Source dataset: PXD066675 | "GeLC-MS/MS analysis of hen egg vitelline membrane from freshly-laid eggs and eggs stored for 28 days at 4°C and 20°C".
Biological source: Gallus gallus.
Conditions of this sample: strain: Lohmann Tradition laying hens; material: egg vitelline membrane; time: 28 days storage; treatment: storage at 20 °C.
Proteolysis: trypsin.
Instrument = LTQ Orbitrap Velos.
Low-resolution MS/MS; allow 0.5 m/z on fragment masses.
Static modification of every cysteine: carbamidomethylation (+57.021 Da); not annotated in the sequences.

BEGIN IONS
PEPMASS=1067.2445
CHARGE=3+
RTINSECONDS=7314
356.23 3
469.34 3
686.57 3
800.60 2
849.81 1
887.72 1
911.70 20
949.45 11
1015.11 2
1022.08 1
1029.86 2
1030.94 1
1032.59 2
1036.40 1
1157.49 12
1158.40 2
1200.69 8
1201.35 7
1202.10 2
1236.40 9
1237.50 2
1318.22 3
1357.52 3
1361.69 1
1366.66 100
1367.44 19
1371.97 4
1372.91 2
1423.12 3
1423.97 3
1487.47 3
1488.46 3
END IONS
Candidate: ILELPYASGDLSMLVLLPDEVSGLERIEK
Conf.: fairly high
Other candidates: none found
Monoisotopic mass: 3198.7098 Da
Precursor mass error: +0.6 ppm
Matched intensity: 65%
Backbone bonds with an ion: 7 of 28
Measured neutral mass: 3198.712 Da
Stretches of unproven order: P5-Y6, G9-L17, P18-K29
Peak labels: 1371.97 y12, 686.57 y12^2+, 1157.49 y21^2+, 1200.69 y22^2+, 1236.40 y23^2+, 1366.66 y25^2+, 1423.12 y26^2+, 1487.47 y27^2+, 356.23 b3, 469.34 b4, 800.60 b7, 1357.52 y25-H2O^2+, 1372.91 y12 isotope